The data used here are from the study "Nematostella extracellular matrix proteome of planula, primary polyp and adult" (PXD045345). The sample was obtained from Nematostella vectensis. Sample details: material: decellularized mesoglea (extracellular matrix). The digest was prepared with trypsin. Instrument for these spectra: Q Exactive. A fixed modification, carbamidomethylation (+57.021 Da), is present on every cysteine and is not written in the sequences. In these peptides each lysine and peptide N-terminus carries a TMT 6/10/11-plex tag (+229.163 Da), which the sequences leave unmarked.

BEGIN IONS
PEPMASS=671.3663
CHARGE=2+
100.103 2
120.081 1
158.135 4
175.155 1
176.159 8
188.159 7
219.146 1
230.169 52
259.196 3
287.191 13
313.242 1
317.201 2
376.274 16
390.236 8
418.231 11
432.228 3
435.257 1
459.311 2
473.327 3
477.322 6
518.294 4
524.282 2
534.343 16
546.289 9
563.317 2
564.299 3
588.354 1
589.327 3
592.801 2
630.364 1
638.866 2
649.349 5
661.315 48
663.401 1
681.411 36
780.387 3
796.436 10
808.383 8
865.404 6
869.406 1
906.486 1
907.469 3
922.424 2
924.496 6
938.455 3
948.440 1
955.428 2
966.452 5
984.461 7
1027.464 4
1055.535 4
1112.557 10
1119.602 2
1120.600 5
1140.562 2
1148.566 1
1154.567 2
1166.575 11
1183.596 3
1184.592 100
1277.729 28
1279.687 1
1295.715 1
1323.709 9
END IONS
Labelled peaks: y1 +K = 376.274, y2 +T = 477.322, y3 +G = 534.343, y4 +F = 681.411, y5 +D = 796.436, y6 +Q = 924.496, y7 +M = 1055.535, b1 +G = 287.191, b2 +M = 418.231, b3 +Q = 546.289, b4 +D = 661.315, b5 +F = 808.383, b6 +G = 865.404, b7 +T = 966.452, y2-H2O = 459.311, y4-H2O = 663.401, y6-H2O = 906.486, y6-NH3 = 907.469, b7-H2O = 948.440, a1 = 259.196, a2 = 390.236, a3 = 518.294, a5 = 780.387, a7 = 938.455, immonium F = 120.081, whole tag = 230.169
Peptide call: GMQDFGTK - confident, 99%
Mods: only the fixed ones
Formula: C53[13C]8H98N12[15N]2O17S
Theoretical neutral mass: 1340.7164 Da
Precursor mass error: +1.2 ppm
Cleavages seen: 7 of 7
From protein: EF-hand domain-containing protein (NEMVEDRAFT_v1g131227, A7STK5)
Residues: 68-75
Order not fixed by the main ion series: none